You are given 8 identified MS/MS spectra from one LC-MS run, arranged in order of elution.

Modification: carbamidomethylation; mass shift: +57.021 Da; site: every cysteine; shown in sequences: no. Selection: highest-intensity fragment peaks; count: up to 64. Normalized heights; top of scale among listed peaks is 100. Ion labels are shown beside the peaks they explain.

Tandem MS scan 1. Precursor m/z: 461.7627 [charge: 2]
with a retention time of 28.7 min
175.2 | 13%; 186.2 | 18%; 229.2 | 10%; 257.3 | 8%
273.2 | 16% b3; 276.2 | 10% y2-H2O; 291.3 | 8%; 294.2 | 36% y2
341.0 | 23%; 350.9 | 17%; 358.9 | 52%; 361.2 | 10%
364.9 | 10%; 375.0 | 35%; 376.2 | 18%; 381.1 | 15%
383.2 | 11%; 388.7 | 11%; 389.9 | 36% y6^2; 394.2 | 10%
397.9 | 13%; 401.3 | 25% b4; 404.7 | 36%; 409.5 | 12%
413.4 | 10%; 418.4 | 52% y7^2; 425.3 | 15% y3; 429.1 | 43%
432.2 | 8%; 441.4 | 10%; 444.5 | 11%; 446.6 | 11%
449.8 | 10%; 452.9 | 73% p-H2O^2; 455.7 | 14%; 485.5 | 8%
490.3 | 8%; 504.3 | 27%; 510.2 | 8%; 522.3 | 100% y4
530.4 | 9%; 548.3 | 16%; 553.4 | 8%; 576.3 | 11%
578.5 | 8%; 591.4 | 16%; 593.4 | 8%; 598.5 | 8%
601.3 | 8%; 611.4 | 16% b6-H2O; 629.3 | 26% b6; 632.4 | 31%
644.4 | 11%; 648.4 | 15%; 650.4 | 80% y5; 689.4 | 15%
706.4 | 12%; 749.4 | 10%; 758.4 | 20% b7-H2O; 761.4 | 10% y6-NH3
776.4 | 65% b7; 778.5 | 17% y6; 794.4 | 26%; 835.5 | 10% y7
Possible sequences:
1. SGKKPMFK, 0.99
Calculated monoisotopic mass: 921.5106 Da
Precursor error: +0.3 ppm
Matched intensity: 46%

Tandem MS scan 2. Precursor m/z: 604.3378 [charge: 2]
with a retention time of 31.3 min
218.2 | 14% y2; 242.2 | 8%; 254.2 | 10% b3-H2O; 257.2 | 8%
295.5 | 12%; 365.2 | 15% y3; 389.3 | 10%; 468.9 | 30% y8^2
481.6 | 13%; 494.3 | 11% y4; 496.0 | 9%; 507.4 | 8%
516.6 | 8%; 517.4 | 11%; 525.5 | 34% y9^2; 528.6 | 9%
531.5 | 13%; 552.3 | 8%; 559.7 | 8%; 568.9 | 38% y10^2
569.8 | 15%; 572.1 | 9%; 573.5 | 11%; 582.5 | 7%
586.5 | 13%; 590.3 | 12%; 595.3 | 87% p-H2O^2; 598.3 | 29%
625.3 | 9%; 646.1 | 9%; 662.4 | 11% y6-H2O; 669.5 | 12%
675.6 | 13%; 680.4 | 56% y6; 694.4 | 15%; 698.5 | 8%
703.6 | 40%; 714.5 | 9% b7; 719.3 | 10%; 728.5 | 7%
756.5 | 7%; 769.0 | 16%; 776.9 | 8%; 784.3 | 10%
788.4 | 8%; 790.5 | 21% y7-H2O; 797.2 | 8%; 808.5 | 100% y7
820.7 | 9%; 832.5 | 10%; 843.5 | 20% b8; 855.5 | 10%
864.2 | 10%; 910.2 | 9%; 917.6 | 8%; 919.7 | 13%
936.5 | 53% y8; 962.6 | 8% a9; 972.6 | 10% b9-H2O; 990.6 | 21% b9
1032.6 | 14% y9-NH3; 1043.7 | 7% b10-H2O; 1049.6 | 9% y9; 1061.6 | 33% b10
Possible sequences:
1. ASIKKGEEFAK, 0.99
Calculated monoisotopic mass: 1206.6608 Da
Precursor error: +0.2 ppm
Matched intensity: 57%

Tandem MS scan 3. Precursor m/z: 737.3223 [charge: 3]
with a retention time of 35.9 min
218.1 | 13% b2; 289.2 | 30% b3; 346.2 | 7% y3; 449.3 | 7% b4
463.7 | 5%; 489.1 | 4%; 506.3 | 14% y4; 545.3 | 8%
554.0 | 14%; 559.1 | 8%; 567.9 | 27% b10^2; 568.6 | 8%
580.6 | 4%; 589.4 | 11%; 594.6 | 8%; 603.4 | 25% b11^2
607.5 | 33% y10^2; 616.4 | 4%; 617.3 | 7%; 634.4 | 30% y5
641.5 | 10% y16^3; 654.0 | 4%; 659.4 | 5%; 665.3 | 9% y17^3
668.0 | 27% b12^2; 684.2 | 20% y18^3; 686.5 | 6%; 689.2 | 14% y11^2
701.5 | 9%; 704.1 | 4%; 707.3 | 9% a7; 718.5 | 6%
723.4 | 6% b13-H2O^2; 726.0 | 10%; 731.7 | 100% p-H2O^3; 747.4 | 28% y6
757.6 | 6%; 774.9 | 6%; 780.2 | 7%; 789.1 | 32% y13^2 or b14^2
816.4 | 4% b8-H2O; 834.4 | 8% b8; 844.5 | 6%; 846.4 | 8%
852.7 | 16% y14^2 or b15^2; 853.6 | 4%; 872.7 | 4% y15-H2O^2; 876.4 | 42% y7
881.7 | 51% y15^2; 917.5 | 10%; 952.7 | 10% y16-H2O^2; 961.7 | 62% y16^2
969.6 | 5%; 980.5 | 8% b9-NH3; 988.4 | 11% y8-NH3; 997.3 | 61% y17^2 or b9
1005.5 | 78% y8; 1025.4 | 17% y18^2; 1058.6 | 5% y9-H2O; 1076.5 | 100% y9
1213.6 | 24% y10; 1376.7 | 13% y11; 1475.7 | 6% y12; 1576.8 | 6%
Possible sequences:
1. CGACGKTVYHAEEIQCNGR, 0.99
Calculated monoisotopic mass: 2208.9463 Da
Precursor error: -0.6 ppm
Matched intensity: 84%

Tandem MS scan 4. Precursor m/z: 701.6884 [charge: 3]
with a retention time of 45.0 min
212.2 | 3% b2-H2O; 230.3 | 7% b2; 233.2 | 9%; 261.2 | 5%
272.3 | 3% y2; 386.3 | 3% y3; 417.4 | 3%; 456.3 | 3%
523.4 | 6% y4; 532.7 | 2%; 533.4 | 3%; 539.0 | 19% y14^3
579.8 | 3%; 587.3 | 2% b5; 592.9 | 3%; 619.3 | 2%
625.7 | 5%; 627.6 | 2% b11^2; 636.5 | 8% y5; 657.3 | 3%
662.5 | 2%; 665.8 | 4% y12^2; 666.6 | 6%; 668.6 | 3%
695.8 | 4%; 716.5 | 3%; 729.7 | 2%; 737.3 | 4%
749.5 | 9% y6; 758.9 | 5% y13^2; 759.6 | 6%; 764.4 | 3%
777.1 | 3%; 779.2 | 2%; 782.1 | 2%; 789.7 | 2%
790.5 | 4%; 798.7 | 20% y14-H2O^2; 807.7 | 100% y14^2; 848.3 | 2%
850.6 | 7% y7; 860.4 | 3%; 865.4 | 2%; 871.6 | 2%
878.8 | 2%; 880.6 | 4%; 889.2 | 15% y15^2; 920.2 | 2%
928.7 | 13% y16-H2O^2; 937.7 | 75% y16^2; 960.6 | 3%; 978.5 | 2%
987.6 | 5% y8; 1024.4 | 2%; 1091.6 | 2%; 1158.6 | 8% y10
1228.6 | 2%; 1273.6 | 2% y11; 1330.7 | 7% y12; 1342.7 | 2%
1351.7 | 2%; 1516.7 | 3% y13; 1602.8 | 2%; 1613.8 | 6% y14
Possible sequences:
1. TKPYPWGDGNHTLLHNPR, 0.99
Calculated monoisotopic mass: 2102.0446 Da
Precursor error: -0.6 ppm
Matched intensity: 73%

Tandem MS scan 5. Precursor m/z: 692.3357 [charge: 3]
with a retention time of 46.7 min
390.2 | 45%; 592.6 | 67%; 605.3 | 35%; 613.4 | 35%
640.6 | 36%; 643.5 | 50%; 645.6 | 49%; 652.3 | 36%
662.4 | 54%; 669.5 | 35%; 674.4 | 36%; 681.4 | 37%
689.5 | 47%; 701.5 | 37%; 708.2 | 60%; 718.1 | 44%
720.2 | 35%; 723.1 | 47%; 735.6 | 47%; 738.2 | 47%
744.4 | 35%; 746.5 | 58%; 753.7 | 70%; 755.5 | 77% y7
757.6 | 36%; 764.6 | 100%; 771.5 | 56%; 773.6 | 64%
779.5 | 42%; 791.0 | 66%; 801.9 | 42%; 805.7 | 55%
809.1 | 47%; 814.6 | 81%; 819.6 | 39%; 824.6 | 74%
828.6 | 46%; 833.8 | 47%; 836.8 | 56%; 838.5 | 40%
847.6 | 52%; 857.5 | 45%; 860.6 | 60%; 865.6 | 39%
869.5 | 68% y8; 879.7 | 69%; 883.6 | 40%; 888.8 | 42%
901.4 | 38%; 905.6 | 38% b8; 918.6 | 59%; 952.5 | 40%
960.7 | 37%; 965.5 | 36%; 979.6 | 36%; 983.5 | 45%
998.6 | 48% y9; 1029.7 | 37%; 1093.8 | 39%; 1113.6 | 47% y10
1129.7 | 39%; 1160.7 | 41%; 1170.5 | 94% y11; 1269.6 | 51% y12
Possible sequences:
1. HGVKWVVVGDENYGEGSSR, 0.90
Calculated monoisotopic mass: 2073.9868 Da
Precursor error: -0.7 ppm
Matched intensity: 13%

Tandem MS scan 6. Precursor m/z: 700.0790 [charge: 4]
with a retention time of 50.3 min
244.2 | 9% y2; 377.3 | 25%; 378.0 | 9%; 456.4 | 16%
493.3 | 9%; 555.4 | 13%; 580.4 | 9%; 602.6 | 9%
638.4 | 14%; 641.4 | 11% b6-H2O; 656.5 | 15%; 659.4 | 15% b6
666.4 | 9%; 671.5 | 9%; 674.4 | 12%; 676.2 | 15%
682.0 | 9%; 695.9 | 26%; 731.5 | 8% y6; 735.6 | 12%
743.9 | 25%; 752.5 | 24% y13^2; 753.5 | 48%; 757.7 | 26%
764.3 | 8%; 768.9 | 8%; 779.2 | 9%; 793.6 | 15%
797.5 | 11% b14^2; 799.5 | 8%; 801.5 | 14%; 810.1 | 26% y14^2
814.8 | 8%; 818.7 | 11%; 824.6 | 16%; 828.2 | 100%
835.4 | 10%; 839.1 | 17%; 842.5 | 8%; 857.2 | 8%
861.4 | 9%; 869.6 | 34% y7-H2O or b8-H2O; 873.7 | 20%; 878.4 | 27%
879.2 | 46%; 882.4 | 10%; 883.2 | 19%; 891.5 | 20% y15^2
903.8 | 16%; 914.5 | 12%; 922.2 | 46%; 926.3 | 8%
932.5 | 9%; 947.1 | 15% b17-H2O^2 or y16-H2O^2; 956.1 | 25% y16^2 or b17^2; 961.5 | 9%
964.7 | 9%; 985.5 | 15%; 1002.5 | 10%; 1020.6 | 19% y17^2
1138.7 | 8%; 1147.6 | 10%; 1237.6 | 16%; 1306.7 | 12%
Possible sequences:
1. VWTSGQVEEYDLDADDSRVEMKPK, 0.99
Calculated monoisotopic mass: 2796.2912 Da
Precursor error: -1.6 ppm
Matched intensity: 20%

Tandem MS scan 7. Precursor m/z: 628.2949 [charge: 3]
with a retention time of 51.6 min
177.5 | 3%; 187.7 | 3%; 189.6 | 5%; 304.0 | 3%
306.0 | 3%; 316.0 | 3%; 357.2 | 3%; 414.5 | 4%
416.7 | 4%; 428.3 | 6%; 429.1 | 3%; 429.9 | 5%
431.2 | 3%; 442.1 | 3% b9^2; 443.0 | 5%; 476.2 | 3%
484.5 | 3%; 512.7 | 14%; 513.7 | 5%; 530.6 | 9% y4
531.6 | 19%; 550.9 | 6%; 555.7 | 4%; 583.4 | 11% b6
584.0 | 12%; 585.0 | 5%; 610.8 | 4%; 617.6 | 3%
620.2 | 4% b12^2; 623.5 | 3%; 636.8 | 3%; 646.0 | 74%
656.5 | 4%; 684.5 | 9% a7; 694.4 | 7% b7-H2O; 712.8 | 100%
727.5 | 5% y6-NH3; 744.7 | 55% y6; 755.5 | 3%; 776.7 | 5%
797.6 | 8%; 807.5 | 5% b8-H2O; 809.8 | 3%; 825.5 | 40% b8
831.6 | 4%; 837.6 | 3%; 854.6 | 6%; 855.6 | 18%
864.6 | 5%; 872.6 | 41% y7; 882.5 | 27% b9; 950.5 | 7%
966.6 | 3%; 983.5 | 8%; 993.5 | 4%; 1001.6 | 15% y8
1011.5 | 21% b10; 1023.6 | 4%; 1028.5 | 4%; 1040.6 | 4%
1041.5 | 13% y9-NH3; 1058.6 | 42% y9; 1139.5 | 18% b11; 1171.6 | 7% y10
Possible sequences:
1. HADGMAELGEQVDNLQR, 0.99
Calculated monoisotopic mass: 1881.8639 Da
Precursor error: -0.6 ppm
Matched intensity: 45%

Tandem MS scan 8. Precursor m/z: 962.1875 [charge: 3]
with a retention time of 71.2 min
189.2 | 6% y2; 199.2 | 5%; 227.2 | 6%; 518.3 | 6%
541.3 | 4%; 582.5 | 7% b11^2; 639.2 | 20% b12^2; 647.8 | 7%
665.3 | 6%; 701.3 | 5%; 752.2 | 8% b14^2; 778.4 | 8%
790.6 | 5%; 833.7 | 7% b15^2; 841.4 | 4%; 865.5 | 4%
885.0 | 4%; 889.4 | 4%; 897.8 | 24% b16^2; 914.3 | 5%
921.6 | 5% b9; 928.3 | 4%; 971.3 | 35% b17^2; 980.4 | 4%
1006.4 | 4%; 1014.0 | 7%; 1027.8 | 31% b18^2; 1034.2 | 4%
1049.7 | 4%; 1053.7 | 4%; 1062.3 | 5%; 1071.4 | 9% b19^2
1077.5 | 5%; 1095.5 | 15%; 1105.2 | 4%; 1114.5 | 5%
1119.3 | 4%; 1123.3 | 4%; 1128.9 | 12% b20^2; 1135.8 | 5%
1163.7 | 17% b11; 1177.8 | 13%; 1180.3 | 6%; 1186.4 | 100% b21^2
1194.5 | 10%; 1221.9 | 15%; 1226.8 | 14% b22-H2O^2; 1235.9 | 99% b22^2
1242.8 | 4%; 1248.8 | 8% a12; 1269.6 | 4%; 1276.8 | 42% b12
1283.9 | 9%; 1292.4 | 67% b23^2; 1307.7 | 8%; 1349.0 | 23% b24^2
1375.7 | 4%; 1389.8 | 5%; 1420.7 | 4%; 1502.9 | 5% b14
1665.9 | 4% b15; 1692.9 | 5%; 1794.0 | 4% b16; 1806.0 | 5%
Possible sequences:
1. IRKGPAPSNLEIPEYQFISDDVILLG, 0.99
Calculated monoisotopic mass: 2883.5382 Da
Precursor error: +0.9 ppm
Matched intensity: 69%

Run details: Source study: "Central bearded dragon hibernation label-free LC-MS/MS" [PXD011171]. The biological source of the sample is Pogona vitticeps. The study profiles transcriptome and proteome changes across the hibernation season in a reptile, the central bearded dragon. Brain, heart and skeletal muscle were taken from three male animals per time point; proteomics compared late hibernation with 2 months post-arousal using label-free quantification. Cleavage enzyme: trypsin. MS instrument: Orbitrap Fusion Lumos. Fragment masses are of low resolution, good to about 0.5 m/z.